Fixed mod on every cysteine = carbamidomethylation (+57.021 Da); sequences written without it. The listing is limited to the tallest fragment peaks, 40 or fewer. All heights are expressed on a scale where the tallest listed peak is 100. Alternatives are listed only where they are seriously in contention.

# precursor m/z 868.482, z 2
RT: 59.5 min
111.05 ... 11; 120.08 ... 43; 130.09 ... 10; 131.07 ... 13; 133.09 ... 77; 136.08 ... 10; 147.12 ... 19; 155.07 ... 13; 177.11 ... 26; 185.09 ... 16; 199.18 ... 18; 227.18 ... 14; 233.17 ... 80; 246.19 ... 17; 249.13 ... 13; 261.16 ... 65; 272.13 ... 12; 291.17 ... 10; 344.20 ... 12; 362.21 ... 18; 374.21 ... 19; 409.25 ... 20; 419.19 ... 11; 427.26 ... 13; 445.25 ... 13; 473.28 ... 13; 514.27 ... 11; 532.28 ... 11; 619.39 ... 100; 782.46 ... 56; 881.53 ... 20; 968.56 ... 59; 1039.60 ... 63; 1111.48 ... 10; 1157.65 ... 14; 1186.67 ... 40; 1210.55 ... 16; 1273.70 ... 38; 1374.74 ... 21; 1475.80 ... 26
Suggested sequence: IFTTSFASVYPLYVK (confidence 99%)
Modified residues: none
Chemical formula: C86H126N16O22
Explained intensity: 73%
Backbone bonds with an ion: 12 of 14
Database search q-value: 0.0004
Order not fixed by the main ion series: I1-F2, P11-L12
Peak identities: Imm-F 120.08, y1-NH3 130.09, Imm-Y 136.08, y1 147.12, a2 233.17, y2 246.19, internal-FT 249.13, b2 261.16, b3-H2O 344.20, b3 362.21, internal-YPL 374.21, y3 409.25, b4-H2O 445.25, internal-VYPL 473.28, b5-H2O 532.28, y5 619.39, y6 782.46, y7 881.53, y8 968.56, y9 1039.60, y10 1186.67, y11 1273.70, y12 1374.74, y13 1475.80

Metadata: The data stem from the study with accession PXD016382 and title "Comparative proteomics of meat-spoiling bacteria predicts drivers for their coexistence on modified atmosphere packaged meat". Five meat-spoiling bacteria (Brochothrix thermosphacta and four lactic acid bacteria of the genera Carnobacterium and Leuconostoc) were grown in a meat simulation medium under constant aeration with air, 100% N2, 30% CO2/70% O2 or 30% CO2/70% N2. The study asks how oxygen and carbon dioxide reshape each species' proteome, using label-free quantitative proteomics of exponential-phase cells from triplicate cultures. Recorded for this sample: material: bacterial cells; medium: meat simulation medium; time: exponential growth phase. The digest was prepared with trypsin. Precursors were fragmented using HCD; instrument: Q Exactive HF-X.